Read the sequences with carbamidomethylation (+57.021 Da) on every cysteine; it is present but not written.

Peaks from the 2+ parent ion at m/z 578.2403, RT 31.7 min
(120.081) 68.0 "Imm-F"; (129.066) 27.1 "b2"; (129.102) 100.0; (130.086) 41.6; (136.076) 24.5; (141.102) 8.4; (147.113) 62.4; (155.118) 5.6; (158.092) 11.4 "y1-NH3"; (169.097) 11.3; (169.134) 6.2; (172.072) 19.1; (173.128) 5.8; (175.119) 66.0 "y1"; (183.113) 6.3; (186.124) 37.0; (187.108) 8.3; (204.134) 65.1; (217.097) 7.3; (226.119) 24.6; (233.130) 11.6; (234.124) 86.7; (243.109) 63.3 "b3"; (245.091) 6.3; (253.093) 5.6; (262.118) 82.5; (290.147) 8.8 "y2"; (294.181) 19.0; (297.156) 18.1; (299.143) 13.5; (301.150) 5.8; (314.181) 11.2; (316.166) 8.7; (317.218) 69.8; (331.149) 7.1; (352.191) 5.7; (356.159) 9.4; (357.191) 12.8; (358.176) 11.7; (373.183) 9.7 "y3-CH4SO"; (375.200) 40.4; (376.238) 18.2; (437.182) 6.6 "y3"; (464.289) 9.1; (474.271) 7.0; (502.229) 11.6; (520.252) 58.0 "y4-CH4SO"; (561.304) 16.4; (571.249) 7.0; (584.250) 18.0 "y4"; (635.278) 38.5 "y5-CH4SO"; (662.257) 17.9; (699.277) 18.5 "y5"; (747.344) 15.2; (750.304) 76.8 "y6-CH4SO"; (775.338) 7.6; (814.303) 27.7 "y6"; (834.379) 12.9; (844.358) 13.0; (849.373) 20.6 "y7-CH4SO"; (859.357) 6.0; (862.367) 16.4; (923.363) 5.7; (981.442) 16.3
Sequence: AGNVDDFM(+15.99)DR
Confidence in the match: confident
Modifications: oxidation on M8
Theoretical neutral mass: 1154.4662 Da
Precursor mass error: -0.2 ppm
Intensity explained: 33%
Protein: AAA-ATPase-like domain-containing protein (TDE_0406, Q73QN7)
Position in protein: 411-420
Protein's organism: Treponema denticola
Order taken from the database: A1-G2

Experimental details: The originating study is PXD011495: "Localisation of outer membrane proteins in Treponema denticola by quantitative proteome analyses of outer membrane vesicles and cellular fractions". Sampled organism(s): Treponema denticola ATCC 35405. For digestion, trypsin was used. The experiment used Q Exactive as its mass spectrometer.